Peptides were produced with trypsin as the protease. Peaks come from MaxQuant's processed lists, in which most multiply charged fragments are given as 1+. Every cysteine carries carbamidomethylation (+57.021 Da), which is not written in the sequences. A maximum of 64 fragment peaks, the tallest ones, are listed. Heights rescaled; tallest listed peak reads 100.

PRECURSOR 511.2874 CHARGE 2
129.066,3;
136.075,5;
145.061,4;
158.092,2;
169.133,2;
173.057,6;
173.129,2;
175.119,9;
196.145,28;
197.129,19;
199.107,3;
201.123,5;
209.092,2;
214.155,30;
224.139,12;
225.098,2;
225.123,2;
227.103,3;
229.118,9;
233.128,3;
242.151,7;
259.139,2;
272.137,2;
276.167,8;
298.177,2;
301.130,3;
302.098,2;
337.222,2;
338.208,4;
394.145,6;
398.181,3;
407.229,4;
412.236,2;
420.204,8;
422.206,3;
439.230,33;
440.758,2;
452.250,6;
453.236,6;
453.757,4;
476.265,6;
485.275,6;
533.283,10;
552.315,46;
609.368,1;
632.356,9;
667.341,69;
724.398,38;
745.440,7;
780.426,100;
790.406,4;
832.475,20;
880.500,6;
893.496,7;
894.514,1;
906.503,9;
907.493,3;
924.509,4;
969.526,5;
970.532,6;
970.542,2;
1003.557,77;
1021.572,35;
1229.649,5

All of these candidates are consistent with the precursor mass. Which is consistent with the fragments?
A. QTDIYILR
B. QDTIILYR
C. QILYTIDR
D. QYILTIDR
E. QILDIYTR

E - QILDIYTR. Compare the matched b and y ions: 2 for A, 2 for B, 5 for C, 2 for D and 7 for E.

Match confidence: 99%
Ions assigned:
136.075 Y immonium
158.092 y1-NH3+
175.119 y1+
201.123 int(LD-CO)
214.155 a2+
224.139 b2-H2O+
225.123 b2-NH3+
229.118 int(LD)
242.151 b2+
259.139 y2-NH3+
276.167 y2+
337.222 b3-H2O+
338.208 b3-NH3+
422.206 y3-NH3+
439.230 y3+
452.250 b4-H2O+
453.236 b4-NH3+
552.315 y4+
667.341 y5+
780.426 y6+
1021.572 precursor+